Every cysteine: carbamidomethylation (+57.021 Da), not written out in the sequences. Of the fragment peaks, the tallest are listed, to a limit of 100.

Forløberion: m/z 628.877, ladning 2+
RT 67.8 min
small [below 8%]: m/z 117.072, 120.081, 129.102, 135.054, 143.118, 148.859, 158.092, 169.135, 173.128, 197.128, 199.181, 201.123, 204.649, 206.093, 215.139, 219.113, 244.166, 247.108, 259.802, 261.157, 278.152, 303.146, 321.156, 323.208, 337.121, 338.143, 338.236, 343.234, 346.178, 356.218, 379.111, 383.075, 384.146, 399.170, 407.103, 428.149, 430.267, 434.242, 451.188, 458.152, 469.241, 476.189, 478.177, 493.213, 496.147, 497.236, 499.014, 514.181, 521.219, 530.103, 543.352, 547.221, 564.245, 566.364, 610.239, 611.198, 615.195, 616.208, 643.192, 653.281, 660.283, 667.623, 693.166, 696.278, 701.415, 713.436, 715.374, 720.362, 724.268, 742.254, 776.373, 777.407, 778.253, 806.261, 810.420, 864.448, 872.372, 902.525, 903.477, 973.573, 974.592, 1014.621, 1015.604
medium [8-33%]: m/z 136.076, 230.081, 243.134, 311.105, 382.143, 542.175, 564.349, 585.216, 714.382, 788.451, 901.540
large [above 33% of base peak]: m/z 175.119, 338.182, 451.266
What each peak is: y3 (343.234); y4 (430.267); y5 (543.352); y7 (701.415); y8 (788.451); y9 (901.540); y9(2+) (451.266); y10 (1014.621); y11(2+) (564.349); b2 (243.134); b3 (356.218); y1-H2O (129.102); a2 (215.139)
Best hit: ELILSGTLSPVK (near certain)
Mods: none; Matched intensity: 28%; Bonds covered: 8 of 11; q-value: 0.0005; Protein: Protein prenyltransferase alpha subunit repeat containing 1 (Ptar1, D3ZWG9); Protein positions: 194-205; Protein's organism: Rattus norvegicus; Stretches of unproven order: G6-T7, P10-K12

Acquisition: The origin of the sample is Rattus norvegicus. Peptides were generated by digestion with trypsin. Fragmentation by HCD; spectra measured on Orbitrap Exploris 480.